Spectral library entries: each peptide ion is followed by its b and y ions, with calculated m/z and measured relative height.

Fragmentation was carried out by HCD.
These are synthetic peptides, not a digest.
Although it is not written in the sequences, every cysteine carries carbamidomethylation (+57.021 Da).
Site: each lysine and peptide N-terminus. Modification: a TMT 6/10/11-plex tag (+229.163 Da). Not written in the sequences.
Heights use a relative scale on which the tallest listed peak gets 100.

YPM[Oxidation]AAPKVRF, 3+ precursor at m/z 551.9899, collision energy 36
- 393.234:100 <b1>
- 631.368:40 <y9++>
- 875.566:40 <y5>
- 509.324:29 <y7++>
- 438.287:23 <y5++>
- 637.322:20 <b3>
- 708.359:20 <b4>
- 473.805:14 <y6++>
- 1017.641:11 <y7>
- 946.604:9 <y6>
- 166.086:6 <y1>
- 322.187:6 <y2>
- 421.256:6 <y3>
- 617.357:6 <b7++>
- 666.891:6 <b8++>
- 490.286:3 <b2>
- 778.514:3 <y4>
- 779.396:3 <b5>

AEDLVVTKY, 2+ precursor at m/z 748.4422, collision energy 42
- 545.277:100 <b3>
- 658.361:58 <b4>
- 757.429:54 <b5>
- 640.387:23 <y3>
- 739.455:22 <y4>
- 856.498:19 <b6>
- 539.339:17 <y2>
- 430.250:13 <b2>
- 301.207:12 <b1>
- 838.524:8 <y5>
- 951.608:8 <y6>
- 957.545:5 <b7>
- 1066.635:4 <y7>
- 657.905:3 <b8++>
- 1195.677:2 <y8>

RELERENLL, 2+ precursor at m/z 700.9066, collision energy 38
- 644.373:100 <y5>
- 578.817:16 <b7++>
- 386.271:13 <b1>
- 521.796:13 <b6++>
- 1015.542:10 <y8>
- 457.274:9 <b5++>
- 635.359:8 <b8++>
- 757.441:8 <b4>
- 886.499:6 <y7>
- 515.314:5 <b2>
- 245.186:3 <y2>
- 773.415:3 <y6>
- 379.224:2 <b4++>
- 132.102:1 <y1>